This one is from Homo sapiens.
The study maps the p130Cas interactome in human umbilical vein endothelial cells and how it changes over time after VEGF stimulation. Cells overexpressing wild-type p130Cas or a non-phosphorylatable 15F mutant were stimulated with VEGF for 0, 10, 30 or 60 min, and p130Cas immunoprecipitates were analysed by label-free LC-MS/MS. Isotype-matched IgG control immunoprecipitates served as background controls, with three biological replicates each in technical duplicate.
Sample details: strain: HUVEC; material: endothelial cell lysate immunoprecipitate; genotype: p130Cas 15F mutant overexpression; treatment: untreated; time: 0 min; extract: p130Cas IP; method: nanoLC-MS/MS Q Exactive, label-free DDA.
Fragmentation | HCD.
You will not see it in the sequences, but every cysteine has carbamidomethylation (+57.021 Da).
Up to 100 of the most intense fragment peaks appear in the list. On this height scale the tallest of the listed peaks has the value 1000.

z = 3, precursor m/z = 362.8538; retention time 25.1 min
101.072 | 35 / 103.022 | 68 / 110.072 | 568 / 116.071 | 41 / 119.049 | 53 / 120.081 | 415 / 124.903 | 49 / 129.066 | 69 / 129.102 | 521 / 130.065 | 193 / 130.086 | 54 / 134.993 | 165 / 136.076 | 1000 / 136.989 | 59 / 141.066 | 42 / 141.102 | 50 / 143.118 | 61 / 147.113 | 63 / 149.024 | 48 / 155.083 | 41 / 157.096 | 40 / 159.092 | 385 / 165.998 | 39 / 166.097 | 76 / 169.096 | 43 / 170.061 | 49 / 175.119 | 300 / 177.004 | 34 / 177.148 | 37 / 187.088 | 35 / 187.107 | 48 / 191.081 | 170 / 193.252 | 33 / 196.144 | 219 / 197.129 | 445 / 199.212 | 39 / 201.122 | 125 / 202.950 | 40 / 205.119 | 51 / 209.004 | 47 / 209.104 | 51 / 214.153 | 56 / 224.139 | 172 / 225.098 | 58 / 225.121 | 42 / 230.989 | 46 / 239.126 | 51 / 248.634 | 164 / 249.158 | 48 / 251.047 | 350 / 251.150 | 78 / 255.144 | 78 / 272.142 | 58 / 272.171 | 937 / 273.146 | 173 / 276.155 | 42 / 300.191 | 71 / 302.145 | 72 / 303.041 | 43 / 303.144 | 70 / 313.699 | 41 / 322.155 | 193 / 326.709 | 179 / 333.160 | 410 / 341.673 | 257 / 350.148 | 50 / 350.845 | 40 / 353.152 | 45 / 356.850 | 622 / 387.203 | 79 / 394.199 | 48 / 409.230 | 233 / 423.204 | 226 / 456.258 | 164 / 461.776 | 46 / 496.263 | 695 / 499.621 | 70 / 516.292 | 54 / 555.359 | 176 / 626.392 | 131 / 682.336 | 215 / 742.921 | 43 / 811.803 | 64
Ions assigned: {"y1+": 175.119, "y2+": 272.171, "y3+": 409.230, "y3++": 205.119, "y4+": 496.263, "y4++": 248.634, "y5+": 682.336, "y5++": 341.673, "y6++": 423.204, "y2-NH3+": 255.144, "y5-NH3++": 333.160, "b2-H2O+": 224.139, "b2-NH3+": 225.121, "b3-H2O+": 387.203, "a1+": 101.072, "a2+": 214.153, "p-H2O+++": 356.850, "int. SH": 225.098, "int. YW-CO": 322.155, "int. YW": 350.148, "imm(H)": 110.072, "imm(Y)": 136.076, "imm(W)": 159.092}
Match: QLYWSHPR
Assignment confidence: 99%
Alternatives: -
Elemental formula: C51H71N15O12; Monoisotopic mass: 1085.5407 Da; Mass error: -1.0 ppm; Intensity explained: 54%; Measured neutral mass: 1085.540 Da; Residues whose order the peaks leave open: Q1-L2